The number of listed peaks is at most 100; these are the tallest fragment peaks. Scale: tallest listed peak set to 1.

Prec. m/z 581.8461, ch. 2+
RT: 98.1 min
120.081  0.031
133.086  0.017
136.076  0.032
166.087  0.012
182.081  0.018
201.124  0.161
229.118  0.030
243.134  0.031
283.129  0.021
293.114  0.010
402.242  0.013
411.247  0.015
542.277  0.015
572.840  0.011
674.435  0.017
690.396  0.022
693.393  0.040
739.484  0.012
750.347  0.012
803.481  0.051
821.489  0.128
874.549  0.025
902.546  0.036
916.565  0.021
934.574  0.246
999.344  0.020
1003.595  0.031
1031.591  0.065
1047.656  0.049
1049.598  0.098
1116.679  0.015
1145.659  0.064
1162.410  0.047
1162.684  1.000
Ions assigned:
693.393	y5
821.489	y6
411.247	y6(2+)
934.574	y7
1047.656	y8
229.118	b2
739.484	b6
902.546	b7
1031.591	b8
243.134	y2-H2O
803.481	y6-H2O
402.242	y6-H2O(2+)
916.565	y7-H2O
201.124	a2
874.549	a7
1003.595	a8
572.840	precursor-H2O(2+)
1162.684	precursor
136.076	immonium Y
Leading candidate: DILKRLYEL, very high
Calculated monoisotopic mass: 1161.6758 Da
Mass error: +1.6 ppm
Intensity explained: 83%
Organism: Homo sapiens
Precursor neutral mass: 1161.678 Da
Stretches of unproven order: R5-L6

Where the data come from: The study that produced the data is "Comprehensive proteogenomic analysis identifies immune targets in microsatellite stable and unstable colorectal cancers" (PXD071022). Organism: Homo sapiens. The sample: material: primary tumor tissue (colon); clinical group: colorectal signet ring cell carcinoma; extract: HLA class I peptides (W6/32 immunoprecipitation). Protease digestion: not performed. The instrument in this experiment was Orbitrap Ascend.